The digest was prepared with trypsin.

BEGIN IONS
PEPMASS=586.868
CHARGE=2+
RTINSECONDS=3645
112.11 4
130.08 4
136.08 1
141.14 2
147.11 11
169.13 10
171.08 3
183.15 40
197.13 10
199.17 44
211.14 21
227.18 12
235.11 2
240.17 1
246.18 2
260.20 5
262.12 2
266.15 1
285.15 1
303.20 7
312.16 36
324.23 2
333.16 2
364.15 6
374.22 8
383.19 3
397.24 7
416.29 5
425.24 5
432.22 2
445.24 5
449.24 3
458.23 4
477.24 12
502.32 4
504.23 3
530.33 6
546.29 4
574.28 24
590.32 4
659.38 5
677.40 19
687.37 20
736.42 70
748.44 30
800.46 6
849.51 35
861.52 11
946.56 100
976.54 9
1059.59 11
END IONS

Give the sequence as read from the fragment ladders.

For the precursor at m/z 586.868 in charge state 2+, the neutral mass is 1171.721 Da.

y series (read from the C-terminus; start 19.018, water plus a proton):
y1 147.11: +128.09 = K
y2 260.20: +113.09 = L/I
y ion 736.42: +476.22 = a gap, not read here
y ion 849.51: +113.09 = L/I
y ion 946.56: +97.05 = P
Step from the last y ion to MH+: 226.17 = perhaps L/I + L/I

b ions in order from the N-terminus, measured from a proton (1.007):
b2 227.18: +226.17 = perhaps L/I + L/I
b3 324.23: +97.05 = P
b ion 800.46: +476.23 = a gap, not read here
Delta mass, final b ion to full peptide (MH+ minus water): 354.26 = a gap, not read here

Joining the ladders at b 800.46 and y 736.42: 363.14 = a gap, not read here
Joining the ladders at b 800.46 and y 260.20: 113.08 = L/I

The steps fix [226.17]PL[363.14]LLK, where a mass stands for residues that they leave open. Any L could be I.

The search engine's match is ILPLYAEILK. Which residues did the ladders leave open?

226.17 = IL (calculated 226.168)
363.14 = YAE (calculated 363.143)
The whole peptide comes to 1171.722 Da, against 1171.721 measured.

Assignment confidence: 99%
Identified fragments:
m/z 946.56: y8
m/z 736.42: y6
m/z 849.51: y7
m/z 687.37: int(PLYAEI)
m/z 477.24: int(LYAE)
m/z 227.18: b2
m/z 147.11: y1
m/z 364.15: int(YAE)
m/z 800.46: b7
m/z 530.33: y9 2+
m/z 260.20: y2
m/z 445.24: int(PLYA)
m/z 130.08: y1-NH3
m/z 324.23: b3
m/z 136.08: Imm-Y